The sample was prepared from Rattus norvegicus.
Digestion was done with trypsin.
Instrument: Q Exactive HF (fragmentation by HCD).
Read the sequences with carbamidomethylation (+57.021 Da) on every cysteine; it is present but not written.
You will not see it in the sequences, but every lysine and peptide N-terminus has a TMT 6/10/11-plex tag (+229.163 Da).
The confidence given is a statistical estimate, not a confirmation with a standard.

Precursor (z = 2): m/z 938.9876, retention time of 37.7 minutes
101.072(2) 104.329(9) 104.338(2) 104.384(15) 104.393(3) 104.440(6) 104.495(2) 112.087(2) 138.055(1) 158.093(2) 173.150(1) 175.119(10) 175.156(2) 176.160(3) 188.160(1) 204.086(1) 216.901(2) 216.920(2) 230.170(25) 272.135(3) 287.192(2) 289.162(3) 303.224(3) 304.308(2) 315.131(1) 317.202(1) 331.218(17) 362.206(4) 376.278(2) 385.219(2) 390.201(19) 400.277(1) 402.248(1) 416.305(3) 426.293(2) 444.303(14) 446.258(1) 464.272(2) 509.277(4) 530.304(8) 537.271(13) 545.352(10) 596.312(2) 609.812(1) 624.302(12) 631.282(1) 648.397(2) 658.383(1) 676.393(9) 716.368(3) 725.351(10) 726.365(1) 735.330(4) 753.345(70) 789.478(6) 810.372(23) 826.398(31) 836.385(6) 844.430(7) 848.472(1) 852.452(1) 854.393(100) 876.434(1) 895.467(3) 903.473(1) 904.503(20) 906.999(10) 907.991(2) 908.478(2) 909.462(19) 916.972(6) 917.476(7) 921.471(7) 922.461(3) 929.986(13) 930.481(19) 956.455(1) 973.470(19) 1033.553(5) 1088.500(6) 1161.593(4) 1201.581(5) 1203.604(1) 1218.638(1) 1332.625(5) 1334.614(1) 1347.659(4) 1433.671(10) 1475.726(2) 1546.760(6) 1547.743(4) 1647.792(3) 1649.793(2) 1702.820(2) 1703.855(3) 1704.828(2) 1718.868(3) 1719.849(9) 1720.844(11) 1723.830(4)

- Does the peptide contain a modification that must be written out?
  No reportable modification.

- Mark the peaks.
  175.119 is y_1, 289.162 is y_2, 402.248 is y_3, 530.304 is y_4, 716.368 is y_6, 844.430 is y_7, 973.470 is y_8, 1088.500 is y_9, 1201.581 is y_10, 1332.625 is y_11, 1433.671 is y_12, 1546.760 is y_13, 331.218 is b_1, 444.303 is b_2, 545.352 is b_3, 676.393 is b_4, 789.478 is b_5, 904.503 is b_6, 1033.553 is b_7, 1161.593 is b_8, 1218.638 is b_9, 1347.659 is b_10, 1475.726 is b_11, 158.093 is y_1-17, 272.135 is y_2-17, 385.219 is y_3-17, 956.455 is y_8-17, 426.293 is b_2-18, 658.383 is b_4-18, 303.224 is a_1, 416.305 is a_2, 648.397 is a_4, 929.986 is precursor-18^2+, 930.481 is precursor-17^2+, 315.131 is internal-EQG, 101.072 is imm Q, 112.087 is imm R-17, 230.170 is cleaved tag

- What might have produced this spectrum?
  * TITMLDEQGEQLNR: 0.99

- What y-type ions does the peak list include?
  y1, y2, y3, y4, y6, y7, y8, y9, y10, y11, y12 and y13.